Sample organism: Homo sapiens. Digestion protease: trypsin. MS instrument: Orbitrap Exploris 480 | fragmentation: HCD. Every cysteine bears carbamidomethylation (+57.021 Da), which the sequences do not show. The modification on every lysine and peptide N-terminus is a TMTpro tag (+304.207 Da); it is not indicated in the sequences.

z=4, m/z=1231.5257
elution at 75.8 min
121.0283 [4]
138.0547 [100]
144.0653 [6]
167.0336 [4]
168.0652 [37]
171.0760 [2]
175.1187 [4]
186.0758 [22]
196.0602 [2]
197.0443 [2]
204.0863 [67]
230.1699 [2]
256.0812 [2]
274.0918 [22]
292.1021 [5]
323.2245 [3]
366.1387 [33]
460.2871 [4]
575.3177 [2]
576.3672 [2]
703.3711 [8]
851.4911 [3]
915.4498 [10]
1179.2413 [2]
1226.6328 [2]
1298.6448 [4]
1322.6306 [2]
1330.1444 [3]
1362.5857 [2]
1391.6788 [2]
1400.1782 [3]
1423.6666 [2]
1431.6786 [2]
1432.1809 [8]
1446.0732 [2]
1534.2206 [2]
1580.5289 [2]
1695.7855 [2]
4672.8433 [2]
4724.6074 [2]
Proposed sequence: GLTFQQNASSM(+15.99)CVPDQDTAIR, glycosylated (about 2264 Da of glycan, composition uncertain)
Confidence: high
Lower-ranked matches: none found
Observed mass: 4922.074 Da
Annotation:
HexNAc fragment 138.0547
HexNAc 204.0863
HexNAc-2H2O 168.0652
HexHexNAc 366.1387
HexNAc-H2O 186.0758
y8 915.4498
y6 703.3711
HexNAc fragment 144.0653
y4 460.2871
y1 175.1187
b5 851.4911
Y0 2+ 1330.1444
Y1 2+ 1431.6786
b3 576.3672
y5 575.3177